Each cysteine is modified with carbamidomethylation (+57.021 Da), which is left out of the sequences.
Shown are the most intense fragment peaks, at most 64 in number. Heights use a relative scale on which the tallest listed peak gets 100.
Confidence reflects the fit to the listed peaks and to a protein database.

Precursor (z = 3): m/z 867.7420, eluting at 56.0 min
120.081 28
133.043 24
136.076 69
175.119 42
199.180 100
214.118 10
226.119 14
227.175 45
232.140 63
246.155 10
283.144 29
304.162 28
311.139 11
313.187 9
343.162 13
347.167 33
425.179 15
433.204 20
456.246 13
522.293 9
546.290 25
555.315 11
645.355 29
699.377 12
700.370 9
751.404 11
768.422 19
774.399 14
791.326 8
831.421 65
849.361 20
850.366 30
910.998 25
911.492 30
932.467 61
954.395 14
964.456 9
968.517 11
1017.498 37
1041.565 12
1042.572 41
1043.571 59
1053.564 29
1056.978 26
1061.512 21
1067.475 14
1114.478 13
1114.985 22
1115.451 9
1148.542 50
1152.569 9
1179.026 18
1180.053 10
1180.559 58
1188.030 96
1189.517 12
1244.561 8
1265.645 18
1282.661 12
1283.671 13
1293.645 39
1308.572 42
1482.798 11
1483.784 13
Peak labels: 175.119 = y1, 304.162 = y2, 433.204 = y3, 546.290 = y4, 645.355 = y5, 774.399 = y6, 932.467 = y8, 1061.512 = y9, 1148.542 = y10, 1308.572 = y11, 1056.978 = y18++, 1188.030 = y20++, 1244.561 = y21++, 227.175 = b2, 1017.498 = b9, 1180.559 = b10, 1293.645 = b11, 1179.026 = y20-H2O++, 199.180 = a2, 1152.569 = a10, 1265.645 = a11, 120.081 = imm. F, 133.043 = imm. C(cam), 136.076 = imm. Y
Call: IIFDADRGEYICSETGEVIEER (99%)
Modifications: only the fixed ones
Chemical formula: C111H173N29O41S
Share of listed intensity explained: 54%
Bond coverage: 15 of 21
Neutral mass: 2600.204 Da
Order not shown by the fragments: F3-D4, A5-E9, T15-G16

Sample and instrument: Recorded for this sample: organism: Metallosphaera javensis; material: whole cells; treatment: none (host monoculture). Proteins were cut into peptides with trypsin. Which instrument and fragmentation? Orbitrap Exploris 480 and HCD.